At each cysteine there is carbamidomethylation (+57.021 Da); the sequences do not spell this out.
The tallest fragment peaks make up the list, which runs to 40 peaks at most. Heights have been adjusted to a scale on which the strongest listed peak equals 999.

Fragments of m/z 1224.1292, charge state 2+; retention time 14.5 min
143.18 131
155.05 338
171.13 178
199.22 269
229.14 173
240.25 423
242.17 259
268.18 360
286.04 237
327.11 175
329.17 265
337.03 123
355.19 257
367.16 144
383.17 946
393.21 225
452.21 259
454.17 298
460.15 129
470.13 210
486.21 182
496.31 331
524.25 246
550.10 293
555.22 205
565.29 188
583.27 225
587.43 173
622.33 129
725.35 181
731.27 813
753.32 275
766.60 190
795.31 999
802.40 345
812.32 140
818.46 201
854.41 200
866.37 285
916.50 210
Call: VVSPGIDLSGLTLQSNAPSSMM[+15.9949]VK
Reliability: more likely than not, 75%
Other contenders: VVSPGIDLSGLTLQSNAPSSM[+15.9949]MVK (less likely, 15%)
The doubt is over which residue is modified.
Precursor neutral mass: 2446.244 Da
Fragment assignments (first sequence): y3 at 393.21, y4 at 524.25, y7 at 795.31, y8 at 866.37, b2 at 199.22, b3 at 286.04, b4 at 383.17, y2-NH3 at 229.14, b3-H2O at 268.18, a2 at 171.13, a4 at 355.19

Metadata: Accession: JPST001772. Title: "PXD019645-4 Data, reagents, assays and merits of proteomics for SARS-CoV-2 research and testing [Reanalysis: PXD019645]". Cleaved with trypsin. For these measurements the instrument was Orbitrap Fusion Lumos. Fragments were measured at unit resolution, so match them within 0.5 m/z.